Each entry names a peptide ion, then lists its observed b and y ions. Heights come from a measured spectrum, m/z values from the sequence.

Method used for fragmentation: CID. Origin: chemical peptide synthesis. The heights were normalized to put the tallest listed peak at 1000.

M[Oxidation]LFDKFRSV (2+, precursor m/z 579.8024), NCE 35
1041.5186 <6> = b8
1011.5622 <39> = y8
954.4866 <19> = b7
898.4781 <770> = y7
798.3855 <58> = b6
751.4097 <670> = y6
651.3171 <50> = b5
636.3828 <1000> = y5
523.2221 <555> = b4
521.2629 <458> = b8++
508.2878 <751> = y4
506.2847 <202> = y8++
477.7469 <460> = b7++
449.7427 <595> = y7++
408.1952 <366> = b3
399.6964 <7> = b6++
376.2085 <98> = y6++
361.2194 <242> = y3
326.1622 <35> = b5++
318.6950 <54> = y5++
261.1267 <283> = b2
205.1183 <35> = y2

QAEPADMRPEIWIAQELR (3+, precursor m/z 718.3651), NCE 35
1537.7468 <1> = b13
1410.7852 <3> = y11
1254.6841 <20> = y10
1238.5834 <5> = b11
1157.6313 <3> = y9
1125.4994 <4> = b10
1028.5887 <19> = y8
1013.0148 <33> = y17++
996.4567 <3> = b9
989.9882 <9> = b17++
977.4962 <288> = y16++
933.4462 <22> = b16++
915.5047 <88> = y7
912.9749 <903> = y15++
899.4040 <5> = b8
868.9249 <10> = b15++
864.4485 <37> = y14++
828.9299 <121> = y13++
804.8956 <14> = b14++
771.4165 <1000> = y12++
769.3770 <29> = b13++
743.3029 <4> = b7
729.4254 <79> = y6
712.8350 <706> = b12++
705.8962 <77> = y11++
627.8457 <54> = y10++
619.7953 <18> = b11++
616.3413 <236> = y5
612.2624 <49> = b6
579.3193 <4> = y9++
563.2533 <9> = b10++
545.3042 <88> = y4
514.7980 <14> = y8++
497.2354 <10> = b5
458.2560 <49> = y7++
450.2056 <5> = b8++
426.1983 <2> = b4
417.2456 <28> = y3
365.2163 <14> = y6++
329.1456 <56> = b3
308.6743 <5> = y5++
288.2030 <72> = y2
273.1557 <5> = y4++

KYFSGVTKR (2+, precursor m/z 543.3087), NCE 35
957.5153 <630> = y8
911.4985 <184> = b8
794.4519 <1000> = y7
783.4036 <34> = b7
682.3559 <53> = b6
647.3835 <479> = y6
583.2875 <22> = b5
560.3515 <199> = y5
526.2660 <177> = b4
503.3300 <99> = y4
479.2613 <863> = y8++
456.2529 <21> = b8++
439.2340 <89> = b3
404.2616 <104> = y3
397.7296 <121> = y7++
392.2054 <4> = b7++
324.1954 <24> = y6++
303.2139 <21> = y2
292.1656 <113> = b2
292.1474 <113> = b5++
280.6794 <7> = y5++
252.1686 <2> = y4++
175.1190 <126> = y1

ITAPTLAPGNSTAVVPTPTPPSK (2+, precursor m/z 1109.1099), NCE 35
1932.0437 <4> = y20
1887.0222 <1> = b20
1834.9908 <5> = y19
1789.9695 <38> = b19
1733.9432 <19> = y18
1688.9218 <1> = b18
1620.8591 <228> = y17
1591.8690 <22> = b17
1549.8220 <1000> = y16
1490.8213 <3> = b16
1452.7693 <25> = y15
1395.7478 <25> = y14
1393.7686 <135> = b15
1294.7002 <70> = b14
1281.7048 <51> = y13
1195.6317 <26> = b13
1194.6729 <33> = y12
1124.5946 <7> = b12
1093.6252 <24> = y11
1052.5679 <3> = y22++
1023.5469 <23> = b11
1022.5881 <36> = y10
936.5149 <16> = b10
923.5197 <168> = y9
917.9991 <1> = y19++
867.4753 <3> = y18++
824.4512 <323> = y8
822.4720 <7> = b9
775.4147 <39> = y16++
765.4505 <2> = b8
727.3985 <9> = y7
726.8883 <8> = y15++
698.3776 <2> = y14++
668.3978 <99> = b7
641.3561 <5> = y13++
626.3508 <30> = y6
597.8401 <39> = y12++
597.3607 <39> = b6
547.3162 <1> = y11++
529.2980 <2> = y5
484.2766 <10> = b5
428.2504 <43> = y4
383.2289 <20> = b4
331.1976 <1> = y3

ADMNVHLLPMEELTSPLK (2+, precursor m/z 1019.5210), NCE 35
1891.9292 <3> = b17
1778.8452 <2> = b16
1720.9302 <4> = y15
1681.7924 <28> = b15
1606.8873 <20> = y14
1594.7604 <25> = b14
1507.8188 <281> = y13
1493.7126 <25> = b13
1380.6287 <24> = b12
1370.7600 <270> = y12
1257.6759 <596> = y11
1251.5861 <28> = b11
1144.5918 <1000> = y10
1122.5435 <13> = b10
1047.5391 <21> = y9
984.0024 <31> = y17++
946.4683 <20> = b17++
916.4986 <29> = y8
894.4502 <581> = b8
889.9262 <182> = b16++
860.9688 <21> = y15++
841.3998 <17> = b15++
803.9473 <38> = y14++
797.8839 <19> = b14++
787.4560 <47> = y7
781.3661 <391> = b7
754.4131 <221> = y13++
747.3600 <5> = b13++
668.2820 <155> = b6
658.4134 <35> = y6
629.3416 <12> = y11++
626.2966 <7> = b11++
545.3293 <28> = y5
531.2231 <62> = b5
524.2732 <8> = y9++
496.2551 <8> = b9++
444.2816 <33> = y4
432.1548 <26> = b4
357.2496 <38> = y3
318.1118 <5> = b3

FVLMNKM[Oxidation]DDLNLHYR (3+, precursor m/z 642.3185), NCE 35
1450.7069 <5> = b12
1434.6794 <2> = y11
1337.6228 <6> = b11
1320.6365 <2> = y10
1223.5798 <9> = b10
1192.5415 <10> = y9
1110.4958 <58> = b9
1045.5061 <14> = y8
995.4689 <43> = b8
930.4792 <21> = y7
880.4420 <17> = b7
875.9182 <11> = b14++
839.9056 <1000> = y13++
815.4523 <56> = y6
794.3865 <48> = b13++
783.3636 <326> = y12++
733.4066 <32> = b6
725.8571 <43> = b12++
717.8433 <182> = y11++
702.3682 <116> = y5
669.3151 <38> = b11++
660.8219 <47> = y10++
612.2936 <41> = b10++
605.3116 <21> = b5
596.7744 <20> = y9++
588.3253 <143> = y4
555.7515 <55> = b9++
498.2381 <10> = b8++
491.2686 <10> = b4
475.2412 <149> = y3
465.7432 <64> = y7++
408.2298 <103> = y6++
367.2069 <5> = b6++
360.2282 <51> = b3
351.6877 <38> = y5++
338.1823 <74> = y2
294.6663 <15> = y4++
247.1441 <117> = b2
238.1242 <15> = y3++

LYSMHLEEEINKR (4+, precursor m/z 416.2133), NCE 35
1030.5527 <1> = y8
1003.4553 <1> = b8
917.4687 <1> = y7
874.4128 <1> = b7
788.4261 <1> = y6
774.8774 <1> = y12++
744.3636 <1> = b12++
693.3457 <7> = y11++
659.3835 <2> = y5
649.8297 <14> = y10++
632.2861 <2> = b5
623.2946 <1> = b10++
584.3094 <56> = y9++
566.7526 <5> = b9++
530.3409 <2> = y4
516.9207 <666> = y12+++
515.7800 <34> = y8++
502.2313 <9> = b8++
496.5782 <1> = b12+++
462.5663 <1000> = y11+++
459.2380 <14> = y7++
433.5556 <16> = y10+++
417.2568 <1> = y3
394.7167 <10> = y6++
389.8754 <53> = y9+++
373.1887 <3> = b6++
364.1867 <7> = b3
344.1891 <9> = y8+++
330.1954 <25> = y5++
316.6467 <5> = b5++
306.4944 <1> = y7+++
303.2139 <2> = y2
277.1547 <46> = b2
265.6741 <12> = y4++
263.4802 <1> = y6+++
209.1321 <1> = y3++
175.1190 <4> = y1
152.1106 <1> = y2++